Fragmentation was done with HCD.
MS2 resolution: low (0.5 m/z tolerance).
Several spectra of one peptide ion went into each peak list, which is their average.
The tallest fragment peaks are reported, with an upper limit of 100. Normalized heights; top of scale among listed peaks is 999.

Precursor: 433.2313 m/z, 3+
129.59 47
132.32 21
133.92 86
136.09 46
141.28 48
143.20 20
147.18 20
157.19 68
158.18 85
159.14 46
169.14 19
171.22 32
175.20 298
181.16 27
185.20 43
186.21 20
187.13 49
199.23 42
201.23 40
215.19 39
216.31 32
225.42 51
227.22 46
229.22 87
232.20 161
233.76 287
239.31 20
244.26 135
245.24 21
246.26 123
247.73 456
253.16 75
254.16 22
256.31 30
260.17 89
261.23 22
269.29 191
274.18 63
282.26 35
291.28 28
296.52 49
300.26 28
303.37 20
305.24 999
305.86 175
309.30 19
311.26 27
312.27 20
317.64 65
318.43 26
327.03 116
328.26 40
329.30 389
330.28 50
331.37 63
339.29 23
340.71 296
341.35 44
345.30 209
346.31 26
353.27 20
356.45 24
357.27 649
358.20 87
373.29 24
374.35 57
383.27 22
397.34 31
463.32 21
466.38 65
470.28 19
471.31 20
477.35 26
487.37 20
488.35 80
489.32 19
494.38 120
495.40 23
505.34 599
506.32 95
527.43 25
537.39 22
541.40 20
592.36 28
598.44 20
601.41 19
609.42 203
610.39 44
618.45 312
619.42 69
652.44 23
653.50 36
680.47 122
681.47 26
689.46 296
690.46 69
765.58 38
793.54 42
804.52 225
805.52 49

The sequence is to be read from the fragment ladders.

Precursor: m/z 433.2313; charge: 3+; neutral mass: 1296.672 Da.

For the y series, read from the C-terminus and start from water plus a proton (19.018):
y1 175.20: +156.18 = R
y2 246.26: +71.06 = A
y3 345.30: +99.04 = V
y? 505.34: +160.04 = perhaps C + G (order unknown)
y? 618.45: +113.11 = L/I
y? 689.46: +71.01 = A
y? 804.52: +115.06 = D
Step from the final y ion to the whole peptide (MH+): 493.16 = a gap of unknown composition

b-ion series, N-terminus onward, starting at 1.007 (a proton):
b2 244.26: +243.25 = perhaps D + K/Q, or E + N, or G + W, or R + S (order unknown)
b3 357.27: +113.01 = L/I
b4 494.38: +137.11 = H
b5 609.42: +115.04 = D
b6 680.47: +71.05 = A
b7 793.54: +113.07 = L/I

That gives [243.25]LHDAL[160.04]VAR; these steps do not settle the rest. L = Leu or Ile.

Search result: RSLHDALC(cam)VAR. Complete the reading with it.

The gap of 243.25 is RS, calculated 243.133.
The gap of 160.04 is C(cam), calculated 160.031.
Whole peptide: calculated 1296.672 Da, measured 1296.672.

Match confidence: 99%
Identified fragments: y1-NH3 = 158.18 | y1 = 175.20 | y2-NH3 = 229.22 | b2 = 244.26 | y2 = 246.26 | b4++ = 247.73 | b5++ = 305.24 | a3 = 329.30 | b3-H2O = 339.29 | b6++ = 340.71 | y3 = 345.30 | b3 = 357.27 | b3 M+1 = 358.20 | b4 = 494.38 | b4 M+1 = 495.40 | y4 = 505.34 | y4 M+1 = 506.32 | b5 = 609.42 | b5 M+1 = 610.39 | y5 = 618.45 | y5 M+1 = 619.42 | b6 = 680.47 | b6 M+1 = 681.47 | y6 = 689.46 | y6 M+1 = 690.46 | b7 = 793.54 | y7 = 804.52 | y7 M+1 = 805.52